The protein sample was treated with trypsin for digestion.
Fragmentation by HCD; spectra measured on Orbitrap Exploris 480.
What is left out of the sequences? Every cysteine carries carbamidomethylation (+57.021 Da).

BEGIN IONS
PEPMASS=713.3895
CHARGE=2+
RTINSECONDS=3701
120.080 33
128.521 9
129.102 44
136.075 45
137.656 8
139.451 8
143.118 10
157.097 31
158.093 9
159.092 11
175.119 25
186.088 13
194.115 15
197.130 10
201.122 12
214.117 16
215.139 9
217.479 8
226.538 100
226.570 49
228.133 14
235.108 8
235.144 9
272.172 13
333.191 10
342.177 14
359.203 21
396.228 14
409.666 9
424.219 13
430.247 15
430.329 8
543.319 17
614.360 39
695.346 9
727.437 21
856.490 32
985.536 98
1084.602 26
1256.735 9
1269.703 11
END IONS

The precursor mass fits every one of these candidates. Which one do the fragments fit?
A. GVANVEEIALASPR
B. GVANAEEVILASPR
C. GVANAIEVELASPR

Selected: A, GVANVEEIALASPR. Series b and y, matched ions: 14 for A, 10 for B and 10 for C.

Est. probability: 0.99
Peak assignments: 129.102 -> a2, 157.097 -> b2, 158.093 -> y1-NH3, 175.119 -> y1, 186.088 -> internal AN, 214.117 -> internal NV, 228.133 -> b3, 272.172 -> y2, 342.177 -> b4, 359.203 -> y3, 424.219 -> b5-NH3, 430.247 -> y4, 543.319 -> y5, 614.360 -> y6, 727.437 -> y7, 856.490 -> y8, 985.536 -> y9, 1084.602 -> y10, 1269.703 -> y12